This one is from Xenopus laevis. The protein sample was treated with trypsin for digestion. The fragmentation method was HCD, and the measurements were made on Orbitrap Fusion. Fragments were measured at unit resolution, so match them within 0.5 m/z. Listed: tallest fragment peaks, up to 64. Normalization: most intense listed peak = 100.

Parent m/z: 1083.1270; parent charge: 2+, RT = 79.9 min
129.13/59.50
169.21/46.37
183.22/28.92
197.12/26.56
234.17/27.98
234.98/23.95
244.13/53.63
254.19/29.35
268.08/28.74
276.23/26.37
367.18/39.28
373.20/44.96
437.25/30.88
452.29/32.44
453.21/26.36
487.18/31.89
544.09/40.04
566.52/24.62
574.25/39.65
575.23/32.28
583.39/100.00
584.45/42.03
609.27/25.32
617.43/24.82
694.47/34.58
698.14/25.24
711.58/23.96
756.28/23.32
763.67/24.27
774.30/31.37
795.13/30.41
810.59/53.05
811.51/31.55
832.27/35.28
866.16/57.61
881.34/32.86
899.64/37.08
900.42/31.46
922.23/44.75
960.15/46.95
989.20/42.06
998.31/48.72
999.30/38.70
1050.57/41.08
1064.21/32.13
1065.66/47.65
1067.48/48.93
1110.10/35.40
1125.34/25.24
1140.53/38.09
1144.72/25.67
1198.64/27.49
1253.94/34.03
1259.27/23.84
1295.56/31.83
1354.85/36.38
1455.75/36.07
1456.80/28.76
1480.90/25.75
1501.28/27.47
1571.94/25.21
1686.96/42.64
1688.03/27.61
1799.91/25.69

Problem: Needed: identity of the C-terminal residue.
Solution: It is lysine (K).

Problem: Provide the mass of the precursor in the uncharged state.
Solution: Using (m/z − 1.00728) × 2, the mass is 2164.239 Da.

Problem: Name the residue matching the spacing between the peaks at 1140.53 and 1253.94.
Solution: Difference 113.41, in line with leucine or isoleucine (L/I) (residue mass 113.08).

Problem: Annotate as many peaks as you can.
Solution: [(129.13, "y1-H2O"), (268.08, "b3"), (367.18, "b4"), (373.20, "y3"), (452.29, "a5"), (583.39, "y5"), (584.45, "y5 iso1"), (711.58, "y6"), (810.59, "y7"), (998.31, "y18++"), (1140.53, "y10"), (1253.94, "y11"), (1354.85, "y12"), (1455.75, "y13"), (1456.80, "y13 iso1")]

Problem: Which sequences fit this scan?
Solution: IGPVLDDTTLQSDVKPILLK
ID confidence: 0.99

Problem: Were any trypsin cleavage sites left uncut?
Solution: No, none.